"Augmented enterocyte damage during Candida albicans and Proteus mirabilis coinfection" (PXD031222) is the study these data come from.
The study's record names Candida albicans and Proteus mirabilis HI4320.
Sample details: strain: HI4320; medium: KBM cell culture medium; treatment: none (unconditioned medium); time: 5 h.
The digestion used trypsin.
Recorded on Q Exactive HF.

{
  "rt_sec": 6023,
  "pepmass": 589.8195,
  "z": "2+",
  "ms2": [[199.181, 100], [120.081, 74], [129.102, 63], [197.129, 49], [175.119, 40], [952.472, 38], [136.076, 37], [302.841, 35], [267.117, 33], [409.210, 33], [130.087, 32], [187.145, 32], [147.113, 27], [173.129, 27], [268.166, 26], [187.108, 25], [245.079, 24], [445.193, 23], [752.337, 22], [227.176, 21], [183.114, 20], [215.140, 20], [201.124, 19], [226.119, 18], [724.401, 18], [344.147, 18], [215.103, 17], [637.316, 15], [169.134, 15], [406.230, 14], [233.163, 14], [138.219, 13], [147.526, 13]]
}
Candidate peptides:
#1 IITVDEVFDK, 99%
Modified residues: none
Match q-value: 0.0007
Protein: Lipopolysaccharide core biosynthesis glycosyl transferase (PMI3172, B4F128)
Position in protein: 341-350
Peak labels:
- a2, 199.181
- F immonium, 120.081
- y1-H2O, 129.102
- y8, 952.472
- y3, 409.210
- y1-NH3, 130.087
- y1, 147.113
- internal-TVDE, 445.193
- y6, 752.337
- b2, 227.176
- internal-VDE, 344.147
- y5, 637.316